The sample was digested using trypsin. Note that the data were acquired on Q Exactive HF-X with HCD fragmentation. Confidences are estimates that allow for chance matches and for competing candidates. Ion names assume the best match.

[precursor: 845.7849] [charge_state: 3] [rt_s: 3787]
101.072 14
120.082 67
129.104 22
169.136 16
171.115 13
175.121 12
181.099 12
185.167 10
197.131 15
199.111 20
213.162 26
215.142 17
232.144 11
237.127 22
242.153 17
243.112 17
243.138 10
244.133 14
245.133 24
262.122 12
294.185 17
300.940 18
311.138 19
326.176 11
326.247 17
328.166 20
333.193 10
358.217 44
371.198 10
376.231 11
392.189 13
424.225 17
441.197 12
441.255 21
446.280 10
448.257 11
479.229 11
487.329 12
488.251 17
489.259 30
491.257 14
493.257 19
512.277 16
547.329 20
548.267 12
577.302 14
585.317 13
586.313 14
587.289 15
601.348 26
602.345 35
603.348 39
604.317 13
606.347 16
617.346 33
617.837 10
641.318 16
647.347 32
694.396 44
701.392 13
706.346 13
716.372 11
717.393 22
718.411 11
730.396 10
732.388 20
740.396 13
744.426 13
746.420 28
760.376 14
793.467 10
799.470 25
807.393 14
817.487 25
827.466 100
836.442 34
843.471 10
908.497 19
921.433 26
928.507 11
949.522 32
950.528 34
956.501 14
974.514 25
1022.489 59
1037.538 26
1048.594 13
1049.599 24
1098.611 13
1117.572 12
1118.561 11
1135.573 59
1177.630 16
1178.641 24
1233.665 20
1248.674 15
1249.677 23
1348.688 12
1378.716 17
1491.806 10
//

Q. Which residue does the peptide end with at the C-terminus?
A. Arginine, R.

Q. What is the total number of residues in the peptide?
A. Its length is 22 residues.

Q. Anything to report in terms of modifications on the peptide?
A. No modification to report.

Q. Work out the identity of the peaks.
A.
mz,ion
101.072,a1
175.121,y1
311.138,b3-NH3
328.166,b3
424.225,b4-NH3
441.255,b4
448.257,y4
577.302,y5
587.289,b5-NH3
604.317,b5
706.346,y6
807.393,y7
921.433,y8
928.507,b8-H2O
1022.489,y9
1117.572,y10-H2O
1135.573,y10
1348.688,y12

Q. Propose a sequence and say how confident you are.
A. QAQIYIQTLQNVLTNTEETATR (99%)

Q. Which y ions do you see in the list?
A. y1, y4, y5, y6, y7, y8, y9, y10 and y12.

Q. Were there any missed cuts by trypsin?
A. None were missed.

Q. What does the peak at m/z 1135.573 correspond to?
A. You are looking at y10 at m/z 1135.573, which corresponds to the last 10 residues (LTNTEETATR), charge 1+.

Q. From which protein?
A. Chemotaxis protein (KII88_09405, A0AB35G1P0, Leuconostoc gelidum), residues 8 to 29; it is shared, with other genes numbering 1.